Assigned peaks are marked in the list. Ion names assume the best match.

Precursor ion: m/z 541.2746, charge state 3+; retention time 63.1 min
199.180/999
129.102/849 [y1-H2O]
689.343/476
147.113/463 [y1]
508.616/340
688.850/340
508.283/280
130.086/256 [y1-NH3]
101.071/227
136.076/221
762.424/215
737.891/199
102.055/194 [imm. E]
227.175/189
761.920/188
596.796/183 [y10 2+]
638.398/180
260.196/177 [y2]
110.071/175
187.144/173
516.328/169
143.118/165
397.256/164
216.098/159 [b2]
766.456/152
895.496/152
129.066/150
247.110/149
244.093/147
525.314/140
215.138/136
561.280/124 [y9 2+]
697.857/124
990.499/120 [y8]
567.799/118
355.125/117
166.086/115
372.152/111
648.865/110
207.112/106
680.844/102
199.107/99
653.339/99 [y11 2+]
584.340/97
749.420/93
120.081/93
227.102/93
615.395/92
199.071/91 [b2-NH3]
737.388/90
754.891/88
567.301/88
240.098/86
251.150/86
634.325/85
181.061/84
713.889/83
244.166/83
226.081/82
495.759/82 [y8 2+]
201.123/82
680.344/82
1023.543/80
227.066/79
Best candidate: TNTLAMTEEEKNIK
Reliability: 0.99
PTMs: none
Elemental formula: C67H116N18O26S
Calculated mass: 1620.8029 Da
Precursor mass error: -0.6 ppm
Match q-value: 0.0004
Protein match: Elongation factor Tu, mitochondrial (TUFM, P49411)
Neutral mass: 1620.802 Da
Stretches of unproven order: T1-N2, T7-N12

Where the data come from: Sample organism: Homo sapiens. Sample conditions: material: brain; extract: sarkosyl-insoluble fraction; method: label-free LC-MS/MS, Q Exactive Plus. Digestion was done with trypsin. MS2 fragmentation method: HCD.